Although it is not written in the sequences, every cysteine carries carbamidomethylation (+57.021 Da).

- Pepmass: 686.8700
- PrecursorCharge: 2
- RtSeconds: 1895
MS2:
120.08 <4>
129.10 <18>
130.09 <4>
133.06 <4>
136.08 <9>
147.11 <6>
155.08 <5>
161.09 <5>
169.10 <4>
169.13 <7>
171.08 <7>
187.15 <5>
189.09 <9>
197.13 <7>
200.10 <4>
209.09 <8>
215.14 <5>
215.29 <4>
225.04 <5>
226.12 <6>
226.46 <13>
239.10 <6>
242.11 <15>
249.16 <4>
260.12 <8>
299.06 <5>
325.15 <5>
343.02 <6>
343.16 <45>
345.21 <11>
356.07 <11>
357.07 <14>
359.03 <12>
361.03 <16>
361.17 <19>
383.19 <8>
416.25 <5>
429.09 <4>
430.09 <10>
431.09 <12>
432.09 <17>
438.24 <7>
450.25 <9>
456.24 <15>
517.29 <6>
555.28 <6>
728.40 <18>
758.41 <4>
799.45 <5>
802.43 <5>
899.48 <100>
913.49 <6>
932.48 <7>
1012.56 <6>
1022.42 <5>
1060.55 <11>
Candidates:
#1 TSATIPGLDTAPTK: near certain, 99%
Mods: none
Cleavages seen: 8 of 13
Measured neutral mass: 1371.725 Da
Residues whose order the peaks leave open: T1-S2, G7-T10, P12-T13
Labelled peaks:
899.48: y9
343.16: b4-H2O
361.17: b4
129.10: y1-H2O
242.11: b3-H2O
456.24: b5-H2O
345.21: y3
450.25: y9^2
189.09: b2
383.19: int(PGLD)
260.12: b3
171.08: b2-H2O
197.13: int(TI-H2O)
555.28: int(PGLDTA)
147.11: y1
1012.56: y10
161.09: a2
802.43: y8
155.08: int(PG)
215.14: int(TI)
416.25: y4
187.15: int(TI-CO)
169.10: int(AP)
130.09: y1-NH3

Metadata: The sample: organism: Mycobacterium smegmatis; material: cell lysate immunoprecipitate; treatment: anti-FLAG pull-down; time: 12 h growth. Peptides were generated by digestion with trypsin. Tandem mass spectra were obtained on orbitrap by means of HCD fragmentation.